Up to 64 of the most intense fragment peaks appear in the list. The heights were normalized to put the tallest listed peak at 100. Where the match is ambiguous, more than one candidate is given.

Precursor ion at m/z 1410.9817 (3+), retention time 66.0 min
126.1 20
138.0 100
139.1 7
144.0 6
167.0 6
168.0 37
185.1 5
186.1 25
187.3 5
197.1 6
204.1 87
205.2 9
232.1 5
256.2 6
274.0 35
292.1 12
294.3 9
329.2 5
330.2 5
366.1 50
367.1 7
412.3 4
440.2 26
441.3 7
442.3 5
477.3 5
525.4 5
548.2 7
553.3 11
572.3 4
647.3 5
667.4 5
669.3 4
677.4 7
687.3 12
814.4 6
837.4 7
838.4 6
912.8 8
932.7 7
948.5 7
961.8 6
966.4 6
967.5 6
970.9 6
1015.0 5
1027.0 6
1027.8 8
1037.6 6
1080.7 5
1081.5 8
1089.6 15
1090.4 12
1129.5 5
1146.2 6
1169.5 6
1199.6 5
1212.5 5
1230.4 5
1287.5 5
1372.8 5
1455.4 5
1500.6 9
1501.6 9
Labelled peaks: y19^2 = 1089.6, b7 = 687.3, b14 or b28^2 = 1500.6, b10-NH3 = 1081.5, y5 = 548.2, y6 = 677.4, y7 = 837.4, y20^2 = 1146.2, b19^2 = 1027.0, y8 = 966.4, b11 = 1199.6, y9 = 1129.5, y4 = 477.3, y11 = 1287.5, y10 = 1230.4, a6 = 572.3, b7-H2O = 669.3
Proposed peptide: KVDGSLSPQWTTAEPTLQIPSVSFEDEGTYEC(+57.02)EAENSK isolated at M+1
Estimated probability: 80%
Other candidates: KVDGSLSPQWTTAEPTLQ(+0.98)IPSVSFEDEGTYEC(+57.02)EAENSK (confidence 5%)
Taxon: Homo sapiens

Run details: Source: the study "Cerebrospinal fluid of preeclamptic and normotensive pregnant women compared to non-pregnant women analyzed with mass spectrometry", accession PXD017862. Sample organism: Homo sapiens. Recorded for this sample: material: cerebrospinal fluid. Proteolytic enzyme: trypsin. Acquisition: HCD on Orbitrap Fusion Lumos. Expect fragment mass errors of up to 0.5 m/z.